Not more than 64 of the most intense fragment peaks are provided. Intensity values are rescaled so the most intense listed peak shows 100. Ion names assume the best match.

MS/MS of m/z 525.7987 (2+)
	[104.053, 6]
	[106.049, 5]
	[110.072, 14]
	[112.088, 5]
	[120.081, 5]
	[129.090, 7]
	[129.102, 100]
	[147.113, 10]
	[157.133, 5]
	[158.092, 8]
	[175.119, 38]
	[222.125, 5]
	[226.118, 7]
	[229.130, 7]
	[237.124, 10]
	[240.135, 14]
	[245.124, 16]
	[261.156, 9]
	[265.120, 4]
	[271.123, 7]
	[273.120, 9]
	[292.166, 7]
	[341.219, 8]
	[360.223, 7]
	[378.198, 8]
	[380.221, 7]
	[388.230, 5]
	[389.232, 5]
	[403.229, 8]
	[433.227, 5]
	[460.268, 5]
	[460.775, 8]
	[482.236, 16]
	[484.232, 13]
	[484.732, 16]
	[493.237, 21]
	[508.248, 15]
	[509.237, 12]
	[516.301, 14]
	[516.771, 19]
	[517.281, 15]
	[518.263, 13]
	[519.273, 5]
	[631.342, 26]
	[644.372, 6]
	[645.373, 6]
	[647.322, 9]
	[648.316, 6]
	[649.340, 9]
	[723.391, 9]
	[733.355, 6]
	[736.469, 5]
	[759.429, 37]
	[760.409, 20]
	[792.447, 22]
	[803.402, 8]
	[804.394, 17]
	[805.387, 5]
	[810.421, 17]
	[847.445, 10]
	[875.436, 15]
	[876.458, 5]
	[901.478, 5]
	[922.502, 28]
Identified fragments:
y1: 175.119
y6: 759.429
y7: 922.502
y5: 631.342
p-17^2: 517.281
y4: 518.263
y3: 403.229
y1-17: 158.092
y6^2: 380.221
b2: 292.166
immonium R-17: 112.088
Peptide: KYKLDVER
Chance of being right: 90%
Competing matches: none
Modified residues: none | Precursor mass error: -3.9 ppm | Cleavages seen: 6 of 7 | Source protein: Efflux transporter, RND family, MFP subunit (Amuc_2041, B2UP80) | Taxon: Akkermansia muciniphila | Order taken from the database: V6-E7

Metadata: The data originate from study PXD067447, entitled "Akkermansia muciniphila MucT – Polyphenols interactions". Species sampled: Akkermansia muciniphila ATCC BAA-835. Sample details: strain: MucT (ATCC BAA-835); material: cells; medium: basal medium; treatment: vehicle control; time: 21 h. Proteins were subjected to digestion with trypsin. MS2 spectra: HCD, acquired on Orbitrap Exploris 480.